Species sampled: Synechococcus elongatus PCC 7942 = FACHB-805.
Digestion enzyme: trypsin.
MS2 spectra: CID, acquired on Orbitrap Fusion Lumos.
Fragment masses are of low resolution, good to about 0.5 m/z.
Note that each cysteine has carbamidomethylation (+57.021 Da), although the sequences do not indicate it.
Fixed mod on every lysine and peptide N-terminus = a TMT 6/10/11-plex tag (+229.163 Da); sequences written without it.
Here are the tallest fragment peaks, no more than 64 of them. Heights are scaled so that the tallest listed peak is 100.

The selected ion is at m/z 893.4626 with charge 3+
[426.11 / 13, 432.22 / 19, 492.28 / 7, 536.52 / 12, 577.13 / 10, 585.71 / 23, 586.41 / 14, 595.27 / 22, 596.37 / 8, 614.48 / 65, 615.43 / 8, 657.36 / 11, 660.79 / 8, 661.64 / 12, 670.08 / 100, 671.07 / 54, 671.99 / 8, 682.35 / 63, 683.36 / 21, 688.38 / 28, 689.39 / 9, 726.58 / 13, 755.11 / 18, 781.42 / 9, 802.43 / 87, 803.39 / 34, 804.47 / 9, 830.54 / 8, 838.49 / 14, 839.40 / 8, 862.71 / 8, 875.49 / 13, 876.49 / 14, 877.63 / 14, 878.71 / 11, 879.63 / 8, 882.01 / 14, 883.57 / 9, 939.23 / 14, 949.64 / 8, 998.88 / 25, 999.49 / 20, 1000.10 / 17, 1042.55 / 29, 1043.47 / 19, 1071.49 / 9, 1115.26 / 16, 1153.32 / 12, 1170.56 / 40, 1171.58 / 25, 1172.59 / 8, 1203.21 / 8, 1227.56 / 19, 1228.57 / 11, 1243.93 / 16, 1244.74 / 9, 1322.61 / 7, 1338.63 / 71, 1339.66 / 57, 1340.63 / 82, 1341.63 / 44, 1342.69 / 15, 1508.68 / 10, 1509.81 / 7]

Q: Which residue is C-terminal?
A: Arginine, i.e. R.

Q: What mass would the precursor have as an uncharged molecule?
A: The calculation (m/z − 1.00728) × 3 returns 2677.366 Da.

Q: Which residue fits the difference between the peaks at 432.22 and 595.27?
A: A residue mass of 163.06, that of tyrosine (Y), matches the observed gap of 163.05.

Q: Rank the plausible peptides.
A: FDPVNPDGVGLPAQFGGVSYGTVR - very strong

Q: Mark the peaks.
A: 432.22 [y4], 595.27 [y5 +Y], 682.35 [y6 +S], 781.42 [y7 +V], 838.49 [y8 +G], 1042.55 [y10 +FG], 1338.63 [y13 +PAQ], 670.08 [y13++], 726.58 [y14++ +L], 939.23 [y19++], 492.28 [b2 +FD], 688.38 [b4 +PV], 802.43 [b5 +N], 1071.49 [b8 +PDG], 1227.56 [b10 +VG], 614.48 [b10++], 1340.63 [b11 +L], 949.64 [b17++], 998.88 [b18++ +V], 1203.21 [b22++], 660.79 [y13-H2O++], 1322.61 [b11-H2O], 883.57 [b15-H2O++], 1115.26 [b20-H2O++], 585.71 [y11++ or b9++], 755.11 [y15++ or b13++], 1170.56 [y11 or b9], 1508.68 [y15 or b13], 596.37 [y5 M+1], 683.36 [y6 M+1], 689.39 [b4 M+1], 803.39 [b5 M+1], 839.40 [y8 M+1], 1043.47 [y10 M+1], 1228.57 [b10 M+1], 1339.66 [y13 M+1], 1341.63 [b11 M+1]

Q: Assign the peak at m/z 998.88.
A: m/z 998.88 is labelled b18++, which refers to the first 18 residues (FDPVNPDGVGLPAQFGGV), charge 2+.

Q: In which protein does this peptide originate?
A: Probable porin major outer membrane protein (Synpcc7942_1635, Q31MQ4), residues 380 to 403; the same sequence is also encoded elsewhere (other genes: 1).

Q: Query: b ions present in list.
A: b2, b4, b5, b8, b10, b11, b17, b18 and b22.

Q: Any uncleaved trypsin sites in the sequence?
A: Zero missed sites.